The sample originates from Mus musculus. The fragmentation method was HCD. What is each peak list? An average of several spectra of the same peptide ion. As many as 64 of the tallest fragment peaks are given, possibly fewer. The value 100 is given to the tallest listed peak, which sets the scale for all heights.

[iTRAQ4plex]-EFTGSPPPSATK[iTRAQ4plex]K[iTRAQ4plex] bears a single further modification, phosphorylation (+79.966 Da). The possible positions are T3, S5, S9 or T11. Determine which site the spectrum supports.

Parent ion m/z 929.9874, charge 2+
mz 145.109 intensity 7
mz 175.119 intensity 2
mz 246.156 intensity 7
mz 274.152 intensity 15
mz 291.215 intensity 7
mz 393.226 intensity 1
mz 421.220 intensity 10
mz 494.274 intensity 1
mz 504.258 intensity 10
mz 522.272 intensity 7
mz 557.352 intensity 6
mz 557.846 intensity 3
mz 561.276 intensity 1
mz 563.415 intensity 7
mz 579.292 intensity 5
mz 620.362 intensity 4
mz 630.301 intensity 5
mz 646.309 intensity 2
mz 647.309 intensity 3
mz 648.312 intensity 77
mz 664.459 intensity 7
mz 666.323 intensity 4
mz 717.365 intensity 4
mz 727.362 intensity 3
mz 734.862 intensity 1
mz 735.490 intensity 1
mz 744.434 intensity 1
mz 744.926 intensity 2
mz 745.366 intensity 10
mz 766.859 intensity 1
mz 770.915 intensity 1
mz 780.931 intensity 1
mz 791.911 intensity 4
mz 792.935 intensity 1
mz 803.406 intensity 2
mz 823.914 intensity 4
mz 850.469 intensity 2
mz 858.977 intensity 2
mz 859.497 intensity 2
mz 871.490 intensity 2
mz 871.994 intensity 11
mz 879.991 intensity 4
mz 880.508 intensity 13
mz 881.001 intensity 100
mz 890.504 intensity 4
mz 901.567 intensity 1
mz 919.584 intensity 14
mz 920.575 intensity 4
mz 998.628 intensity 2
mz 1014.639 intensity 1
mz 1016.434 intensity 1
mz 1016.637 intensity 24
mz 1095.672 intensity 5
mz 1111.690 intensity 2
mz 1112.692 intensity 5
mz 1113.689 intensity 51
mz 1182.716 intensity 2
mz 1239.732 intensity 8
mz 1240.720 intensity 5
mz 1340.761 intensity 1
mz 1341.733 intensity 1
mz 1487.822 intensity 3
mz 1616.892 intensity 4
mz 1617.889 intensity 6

A fit to b3 at 522.272 and b4 at 579.292 is obtained with S5 and not with T3. For y6 at 919.584, y7 at 1016.637 and y8 at 1113.689, S5 gives a match and placement on S9 gives none. S5 fits y6 at 919.584, y7 at 1016.637 and y8 at 1113.689; the alternative, T11, fails to. The modification lies on S5, hence [iTRAQ4plex]-EFTGS[Phospho]PPPSATK[iTRAQ4plex]K[iTRAQ4plex].

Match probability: 99%
Fragment ions: whole tag = 145.109, a1 = 246.156, b1 = 274.152, y1 = 291.215, a2 = 393.226, b2 = 421.220, a3 = 494.274, b3-H2O = 504.258, b3 = 522.272, y8 2+ = 557.352, y8 2+ M+1 = 557.846, b4-H2O = 561.276, y2 = 563.415, b4 = 579.292, y10-H3PO4 2+ = 620.362, b5-H3PO4 = 648.312, y3 = 664.459, y4 = 735.490, y12-H3PO4 2+ = 744.434, y12-H3PO4 2+ M+1 = 744.926, b6-H3PO4 = 745.366, prec-H3PO4 2+ = 881.001, y6-H2O = 901.567, y6 = 919.584, y6 M+1 = 920.575, y7-H2O = 998.628, y7 = 1016.637, y8-H2O = 1095.672, y8 = 1113.689, y9-H3PO4 = 1182.716, y10-H3PO4 = 1239.732, y10-H3PO4 M+1 = 1240.720